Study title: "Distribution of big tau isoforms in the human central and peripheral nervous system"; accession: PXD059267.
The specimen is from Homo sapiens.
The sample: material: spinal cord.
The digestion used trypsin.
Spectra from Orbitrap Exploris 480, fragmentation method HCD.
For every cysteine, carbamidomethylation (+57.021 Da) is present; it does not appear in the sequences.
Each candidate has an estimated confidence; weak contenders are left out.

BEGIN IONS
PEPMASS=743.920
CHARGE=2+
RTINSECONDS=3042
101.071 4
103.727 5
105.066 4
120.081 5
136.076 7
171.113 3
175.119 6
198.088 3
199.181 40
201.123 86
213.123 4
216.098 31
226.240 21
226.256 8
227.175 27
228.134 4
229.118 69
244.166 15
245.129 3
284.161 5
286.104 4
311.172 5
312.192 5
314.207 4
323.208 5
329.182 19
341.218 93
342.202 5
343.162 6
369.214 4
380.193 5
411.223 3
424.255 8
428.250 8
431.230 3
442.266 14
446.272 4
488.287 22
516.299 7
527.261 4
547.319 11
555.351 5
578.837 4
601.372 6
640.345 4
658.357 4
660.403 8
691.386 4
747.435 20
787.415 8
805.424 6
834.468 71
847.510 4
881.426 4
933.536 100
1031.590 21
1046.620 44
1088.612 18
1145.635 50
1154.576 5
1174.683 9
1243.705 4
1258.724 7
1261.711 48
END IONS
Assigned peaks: Imm-F at 120.081, int(LG) at 171.113, int(LL-CO) at 199.181, a2 at 201.123, int(LL) at 227.175, int(LGG) at 228.134, b2 at 229.118, y2 at 244.166, int(FP) at 245.129, int(PSV) at 284.161, a3 at 314.207, y3-H2O at 323.208, y3 at 341.218, b3 at 342.202, y7(2+) at 424.255, int(PSVF) at 431.230, y4 at 488.287, y9(2+) at 516.299, y5 at 601.372, int(PSVFIF) at 691.386, y7 at 847.510, y9 at 1031.590, y10 at 1088.612, y11 at 1145.635, y12 at 1258.724
Ranking:
* DLLGGPSVFIFPPK: very strong, 99%
Mods: none
Theoretical neutral mass: 1485.8232 Da
Matched intensity: 49%
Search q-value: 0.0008
Residues the ladder does not order: D1-L2, P6-S7, V8-F9, P13-K14